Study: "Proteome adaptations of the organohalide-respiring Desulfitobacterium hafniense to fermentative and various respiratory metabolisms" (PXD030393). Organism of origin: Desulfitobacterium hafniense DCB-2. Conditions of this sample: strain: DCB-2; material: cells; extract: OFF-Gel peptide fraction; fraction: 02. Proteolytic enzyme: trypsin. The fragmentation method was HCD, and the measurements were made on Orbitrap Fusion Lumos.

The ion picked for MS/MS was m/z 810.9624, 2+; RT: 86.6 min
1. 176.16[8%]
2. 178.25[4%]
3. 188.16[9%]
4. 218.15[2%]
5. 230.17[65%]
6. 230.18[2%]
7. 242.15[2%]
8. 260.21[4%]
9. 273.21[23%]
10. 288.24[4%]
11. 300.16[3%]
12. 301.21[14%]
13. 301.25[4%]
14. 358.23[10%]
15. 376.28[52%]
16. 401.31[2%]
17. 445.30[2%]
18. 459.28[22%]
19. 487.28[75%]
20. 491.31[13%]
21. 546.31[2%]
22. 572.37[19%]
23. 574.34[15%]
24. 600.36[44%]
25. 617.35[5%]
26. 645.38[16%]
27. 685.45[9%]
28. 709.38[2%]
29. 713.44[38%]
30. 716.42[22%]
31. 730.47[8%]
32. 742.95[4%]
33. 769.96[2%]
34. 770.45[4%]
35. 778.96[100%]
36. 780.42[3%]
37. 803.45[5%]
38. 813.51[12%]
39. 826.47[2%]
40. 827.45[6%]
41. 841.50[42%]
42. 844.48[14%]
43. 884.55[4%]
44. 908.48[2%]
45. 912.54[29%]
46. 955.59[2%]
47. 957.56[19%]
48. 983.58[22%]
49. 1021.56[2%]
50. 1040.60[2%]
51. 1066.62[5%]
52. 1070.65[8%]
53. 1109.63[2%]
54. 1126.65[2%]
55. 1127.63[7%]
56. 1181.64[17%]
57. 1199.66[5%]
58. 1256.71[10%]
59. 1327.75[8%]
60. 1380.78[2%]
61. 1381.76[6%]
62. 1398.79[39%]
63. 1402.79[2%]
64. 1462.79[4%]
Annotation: 376.28 [y1 +K[+229.1629]]; 491.31 [y2 +D]; 709.38 [y4 +AM[+15.9949]]; 780.42 [y5 +A]; 908.48 [y6 +Q]; 1021.56 [y7 +L]; 301.21 [b1 +[+229.1629]-A]; 358.23 [b2 +G]; 487.28 [b3 +E]; 600.36 [b4 +I]; 713.44 [b5 +L]; 841.50 [b6 +Q]; 912.54 [b7 +A]; 983.58 [b8 +A]; 574.34 [y3-CH4SO]; 645.38 [y4-CH4SO]; 716.42 [y5-CH4SO]; 844.48 [y6-CH4SO]; 957.56 [y7-CH4SO]; 1070.65 [y8-CH4SO]; 1256.71 [y10-CH4SO]; 1066.62 [b9-CH4SO]; 1181.64 [b10-CH4SO]; 273.21 [a1]; 459.28 [a3]; 572.37 [a4]; 685.45 [a5]; 813.51 [a6]; 884.55 [a7]; 955.59 [a8]; 778.96 [precursor-CH4SO++]; 242.15 [internal LQ]; 300.16 [internal GEI]; 230.17 [cleaved tag]
Candidates, best first:
#1 [+229.1629]-AGEILQAAM[+15.9949]DK[+229.1629] | 0.99
Molecular formula: C64[13C]8H123N15[15N]2O22S; Protein's organism: Desulfitobacterium hafniense; Termini: one end was not made by the enzyme; Order not shown by the fragments: none